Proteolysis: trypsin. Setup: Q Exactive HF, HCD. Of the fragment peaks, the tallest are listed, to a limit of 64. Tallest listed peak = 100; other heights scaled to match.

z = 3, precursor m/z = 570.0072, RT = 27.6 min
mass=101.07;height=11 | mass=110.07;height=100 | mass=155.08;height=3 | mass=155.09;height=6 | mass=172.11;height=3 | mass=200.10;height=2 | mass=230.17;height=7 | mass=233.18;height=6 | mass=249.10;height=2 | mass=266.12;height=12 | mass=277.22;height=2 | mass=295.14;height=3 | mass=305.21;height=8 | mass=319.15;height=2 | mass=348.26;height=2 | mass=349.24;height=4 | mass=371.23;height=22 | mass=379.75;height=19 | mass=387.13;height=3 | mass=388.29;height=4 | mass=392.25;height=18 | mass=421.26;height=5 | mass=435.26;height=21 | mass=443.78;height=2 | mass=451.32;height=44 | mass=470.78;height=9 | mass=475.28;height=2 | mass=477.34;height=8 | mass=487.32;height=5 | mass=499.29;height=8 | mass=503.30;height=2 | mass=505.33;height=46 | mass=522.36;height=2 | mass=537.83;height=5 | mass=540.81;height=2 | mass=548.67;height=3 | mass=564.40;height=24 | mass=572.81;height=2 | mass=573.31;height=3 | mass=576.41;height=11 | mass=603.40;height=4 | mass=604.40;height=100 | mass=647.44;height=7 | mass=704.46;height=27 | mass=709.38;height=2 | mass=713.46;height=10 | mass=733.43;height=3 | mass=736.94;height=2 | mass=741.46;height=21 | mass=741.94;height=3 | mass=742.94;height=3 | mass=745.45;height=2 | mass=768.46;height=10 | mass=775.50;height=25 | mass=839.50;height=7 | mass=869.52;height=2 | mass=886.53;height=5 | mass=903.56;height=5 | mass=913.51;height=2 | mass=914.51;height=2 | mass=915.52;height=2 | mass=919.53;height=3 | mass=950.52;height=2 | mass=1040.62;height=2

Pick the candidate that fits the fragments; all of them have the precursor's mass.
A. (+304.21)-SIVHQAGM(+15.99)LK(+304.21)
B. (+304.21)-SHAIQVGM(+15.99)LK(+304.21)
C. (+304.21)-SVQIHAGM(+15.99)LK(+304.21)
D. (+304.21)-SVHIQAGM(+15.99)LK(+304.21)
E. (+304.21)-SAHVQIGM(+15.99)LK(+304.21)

A
Totals of matched b and y ions: 14 for A, 7 for B, 10 for C, 12 for D and 7 for E.

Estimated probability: 0.99
Assignments: 604.40 (b3) | 110.07 (immonium H) | 505.33 (b2) | 451.32 (y1) | 704.46 (y4-CH4SO) | 775.50 (y5-CH4SO) | 564.40 (y2) | 371.23 (b4^2) | 741.46 (b4) | 435.26 (b5^2) | 392.25 (b1) | 266.12 (internal HQ) | 576.41 (a3) | 101.07 (immonium Q) | 713.46 (a4) | 768.46 (y4) | 470.78 (b6^2) | 477.34 (a2) | 499.29 (b7^2) | 305.21 (whole tag) | 647.44 (y3-CH4SO) | 839.50 (y5) | 487.32 (b2-H2O) | 903.56 (y6-CH4SO) | 573.31 (b8^2 M+1) | 548.67 (precursor-CH4SO^3) | 172.11 (internal QA-CO) | 869.52 (b5) | 572.81 (b8^2) | 1040.62 (y7-CH4SO) | 200.10 (internal QA)